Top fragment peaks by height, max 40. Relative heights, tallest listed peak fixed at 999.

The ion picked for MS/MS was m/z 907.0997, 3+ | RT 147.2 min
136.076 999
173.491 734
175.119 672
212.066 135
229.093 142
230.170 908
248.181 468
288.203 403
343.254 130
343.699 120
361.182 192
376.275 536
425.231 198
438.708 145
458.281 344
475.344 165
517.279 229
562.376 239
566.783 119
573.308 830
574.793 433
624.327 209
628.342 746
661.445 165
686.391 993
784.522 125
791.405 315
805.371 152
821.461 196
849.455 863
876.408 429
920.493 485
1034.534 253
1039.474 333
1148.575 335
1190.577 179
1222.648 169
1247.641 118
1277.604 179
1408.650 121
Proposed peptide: [TMT6plex]-K[Succinyl]DLYANNVMSGGTTM[Oxidation]YPGIADR, tentative or [TMT6plex]-K[Succinyl]DLYANNVM[Oxidation]SGGTTMYPGIADR, speculative
The fragments leave the site open.
Neutral mass: 2718.277 Da
Peak annotations under the best match: 175.119 y1, 361.182 y3, 628.342 y6, 791.405 y7, 458.281 b1, 573.308 b2, 686.391 b3, 343.699 b3^2+, 849.455 b4, 425.231 b4^2+, 920.493 b5, 1034.534 b6, 1148.575 b7, 574.793 b7^2+, 1247.641 b8, 624.327 b8^2+, 1190.577 y12-64, 1277.604 y13-64, 1408.650 y14-64, 821.461 a4, 229.093 internal NN, 136.076 imm(Y), 230.170 intact tag

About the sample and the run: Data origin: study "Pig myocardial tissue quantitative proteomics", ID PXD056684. Taxon: Sus scrofa domesticus. Recorded for this sample: strain: Large White; material: myocardial tissue. Protease used: trypsin. MS/MS on Orbitrap Fusion, fragmentation by HCD.